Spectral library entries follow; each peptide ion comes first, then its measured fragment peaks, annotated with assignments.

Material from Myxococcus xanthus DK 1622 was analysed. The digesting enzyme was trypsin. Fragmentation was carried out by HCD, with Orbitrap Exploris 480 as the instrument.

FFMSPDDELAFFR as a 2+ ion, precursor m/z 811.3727
m=1109.53;h=100 "y9"
m=267.15;h=67 "a2"
m=1196.56;h=57 "y10"
m=295.14;h=54 "b2"
m=1327.60;h=49 "y11"
m=555.27;h=29 "y9++"
m=897.45;h=14 "y7"
m=782.42;h=11 "y6"
m=598.78;h=9 "y10++"
m=540.30;h=9 "y4"
m=1012.49;h=9 "y8"
m=426.18;h=7 "b3"
m=653.38;h=7 "y5"
m=469.26;h=7 "y3"
m=815.94;h=6
m=366.15;h=6 "internal-FMS"
m=513.22;h=5 "b4"
m=783.41;h=5
m=322.19;h=5 "y2"
m=680.86;h=4
m=921.46;h=4
m=1111.56;h=3
m=1077.53;h=3
m=695.89;h=3
m=320.90;h=3
m=503.57;h=3
m=544.18;h=3
m=599.31;h=3
ID confidence: 99%

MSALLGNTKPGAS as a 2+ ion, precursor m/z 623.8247
m=373.19;h=100
m=361.15;h=41
m=731.37;h=34 "y8"
m=344.13;h=24
m=272.11;h=23 "b3-H2O"
m=379.16;h=20
m=844.46;h=20 "y9"
m=290.12;h=19 "b3"
m=260.11;h=13
m=331.16;h=9 "y4"
m=403.20;h=9 "b4"
m=375.21;h=8 "a4"
m=504.23;h=8
m=362.15;h=8
m=605.28;h=7
m=272.16;h=6 "internal-SAL"
m=957.53;h=6 "y10"
m=383.21;h=5
m=674.34;h=4 "y7"
m=385.25;h=4 "internal-SALL"
m=427.25;h=4
m=343.15;h=4
m=459.26;h=4 "y5"
m=560.31;h=4 "y6"
m=428.24;h=4
m=270.15;h=4
m=606.29;h=4
m=251.11;h=3
m=488.29;h=3
m=714.36;h=3
m=1028.59;h=3 "y11"
m=514.30;h=3
m=521.94;h=3
m=273.12;h=3 "internal-GNT"
m=476.24;h=3
m=771.39;h=3
m=1115.62;h=3 "y12"
m=345.20;h=2
m=262.16;h=2
m=552.57;h=2
m=1018.54;h=2
m=552.23;h=2
m=437.19;h=2
m=827.86;h=2
m=818.43;h=2
m=401.19;h=2
m=505.24;h=2
m=492.25;h=2
m=846.43;h=2
m=385.19;h=2 "b4-H2O"
m=626.34;h=2
m=386.21;h=2 "internal-LGNT"
m=254.15;h=2 "internal-SAL-H2O"
m=645.41;h=2
m=391.74;h=2
m=391.15;h=2
m=827.44;h=2 "y9-NH3"
m=739.42;h=2
m=615.33;h=2
m=649.35;h=2
m=355.18;h=2
m=817.92;h=2
m=367.24;h=2
m=713.88;h=1
ID confidence: 99%